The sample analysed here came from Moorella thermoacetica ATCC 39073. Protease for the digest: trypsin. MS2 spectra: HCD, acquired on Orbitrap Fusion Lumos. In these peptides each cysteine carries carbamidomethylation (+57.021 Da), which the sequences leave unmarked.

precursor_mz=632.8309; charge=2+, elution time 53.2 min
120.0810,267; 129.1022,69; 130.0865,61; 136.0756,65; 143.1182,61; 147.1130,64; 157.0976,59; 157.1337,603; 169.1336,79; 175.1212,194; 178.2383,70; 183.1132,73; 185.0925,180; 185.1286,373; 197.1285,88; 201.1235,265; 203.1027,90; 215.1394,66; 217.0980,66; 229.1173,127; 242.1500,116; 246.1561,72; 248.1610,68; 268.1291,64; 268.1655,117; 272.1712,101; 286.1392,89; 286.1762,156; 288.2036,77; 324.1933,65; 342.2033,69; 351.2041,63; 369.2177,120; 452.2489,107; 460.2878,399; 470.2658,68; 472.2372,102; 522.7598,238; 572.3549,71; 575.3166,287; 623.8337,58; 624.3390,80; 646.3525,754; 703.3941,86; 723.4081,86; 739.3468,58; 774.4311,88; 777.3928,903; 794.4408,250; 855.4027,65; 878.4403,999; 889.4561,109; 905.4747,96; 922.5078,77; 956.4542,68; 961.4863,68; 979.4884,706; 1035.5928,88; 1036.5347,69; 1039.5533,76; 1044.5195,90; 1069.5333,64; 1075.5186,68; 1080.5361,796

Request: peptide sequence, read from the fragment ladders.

The neutral mass is 1263.647 Da for the 2+ precursor at m/z 632.8309.

y series, reading in from the C-terminus, initial value water plus a proton (19.018):
y1 175.1212: +156.1034 = R
y2 246.1561: +71.0349 = A
y4 460.2878: +214.1317 = tentatively L/I + T, order unknown
y5 575.3166: +115.0288 = D
y6 646.3525: +71.0359 = A
y7 777.3928: +131.0403 = M
y8 878.4403: +101.0475 = T
y9 979.4884: +101.0481 = T
y10 1080.5361: +101.0477 = T
Delta (MH+ - last y): 184.12 = tentatively A + L/I, order unknown

b ladder as read from the N-terminus, with a proton (1.007) as the base:
b2 185.1286: +184.1213 = tentatively A + L/I, order unknown
b3 286.1762: +101.0476 = T

So far the sequence reads [184.1213]TTTMAD[214.1317]AR, with masses in place of the unread parts.

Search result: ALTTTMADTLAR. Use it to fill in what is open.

Gap 184.1213 -> AL (184.121)
Gap 214.1317 -> TL (214.132)
Peptide mass: 1263.649 Da (calculated).

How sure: confident, 99%
Annotated peaks: 157.13 [a2]; 175.12 [y1]; 185.09 [internal-TT-H2O]; 185.13 [b2]; 197.13 [internal-LT-H2O]; 203.10 [internal-TT]; 215.14 [internal-LT]; 246.16 [y2]; 268.17 [b3-H2O]; 286.18 [b3]; 369.22 [b4-H2O]; 460.29 [y4]; 470.27 [b5-H2O]; 575.32 [y5]; 646.35 [y6]; 777.39 [y7]; 878.44 [y8]; 961.49 [y9-H2O]; 979.49 [y9]; 1080.54 [y10]